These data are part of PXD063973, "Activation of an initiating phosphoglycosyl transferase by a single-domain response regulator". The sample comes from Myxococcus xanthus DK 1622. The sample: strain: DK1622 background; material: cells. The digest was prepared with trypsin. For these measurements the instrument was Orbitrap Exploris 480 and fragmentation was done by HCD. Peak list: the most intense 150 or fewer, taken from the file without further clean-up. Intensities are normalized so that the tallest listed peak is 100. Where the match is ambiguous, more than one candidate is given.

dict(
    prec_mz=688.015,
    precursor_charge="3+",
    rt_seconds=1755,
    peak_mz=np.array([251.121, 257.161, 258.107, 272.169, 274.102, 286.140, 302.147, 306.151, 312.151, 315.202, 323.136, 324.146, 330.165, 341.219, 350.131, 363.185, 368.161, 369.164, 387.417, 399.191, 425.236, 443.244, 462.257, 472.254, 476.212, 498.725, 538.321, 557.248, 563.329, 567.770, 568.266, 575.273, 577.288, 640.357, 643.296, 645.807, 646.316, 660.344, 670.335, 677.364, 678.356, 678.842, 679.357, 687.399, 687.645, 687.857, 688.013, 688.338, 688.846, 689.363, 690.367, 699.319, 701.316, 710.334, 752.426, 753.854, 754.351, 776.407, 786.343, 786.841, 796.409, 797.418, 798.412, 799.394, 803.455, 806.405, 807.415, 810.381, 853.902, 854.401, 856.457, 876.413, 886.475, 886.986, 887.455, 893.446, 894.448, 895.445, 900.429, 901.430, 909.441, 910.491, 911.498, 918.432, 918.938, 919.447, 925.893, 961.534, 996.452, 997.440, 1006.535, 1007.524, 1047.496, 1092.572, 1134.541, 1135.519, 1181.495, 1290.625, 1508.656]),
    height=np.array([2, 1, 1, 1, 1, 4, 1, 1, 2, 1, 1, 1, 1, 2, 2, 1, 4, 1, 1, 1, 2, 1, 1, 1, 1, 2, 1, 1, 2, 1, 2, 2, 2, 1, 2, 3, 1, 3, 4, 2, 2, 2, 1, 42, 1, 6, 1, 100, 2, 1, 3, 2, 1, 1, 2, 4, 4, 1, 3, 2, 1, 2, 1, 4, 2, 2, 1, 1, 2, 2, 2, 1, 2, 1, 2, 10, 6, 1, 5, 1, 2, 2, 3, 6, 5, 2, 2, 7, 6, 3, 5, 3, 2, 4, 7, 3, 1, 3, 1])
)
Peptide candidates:
1. IIESISEGVSFTGLEHGMR - 99%
Elemental formula: C89H144N24O30S
Calculated monoisotopic mass: 2061.0201 Da
Matched intensity: 19%
Bond coverage: 11 of 18
Protein match: Protein tyrosine phosphatase (MXAN_1963, Q1DAX5)
Protein positions: 388-406
Species: Myxococcus xanthus
Measured neutral mass: 2061.023 Da
Stretches of unproven order: G8-V9, G13-H16, G17-R19
Fragment assignments:
m/z 274.102: int(SEG)
m/z 286.140: int(EGV)
m/z 330.165: int(IES)
m/z 363.185: y3
m/z 425.236: b4-H2O
m/z 443.244: b4
m/z 538.321: b5-H2O
m/z 567.770: y10(2+)
m/z 645.807: y12(2+)
m/z 688.013: p(3+)
m/z 710.334: y13(2+)
m/z 753.854: y14(2+)
m/z 754.351: y14(2+) iso1
m/z 799.394: y7
m/z 810.381: y15(2+)
m/z 853.902: y16(2+)
m/z 854.401: y16(2+) iso1
m/z 900.429: y8
m/z 901.430: y8 iso1
m/z 909.441: y17-H2O(2+)
m/z 910.491: b9-H2O
m/z 918.432: y17(2+)
m/z 918.938: y17(2+) iso1
m/z 919.447: y17(2+) iso2
m/z 1047.496: y9
m/z 1134.541: y10
m/z 1290.625: y12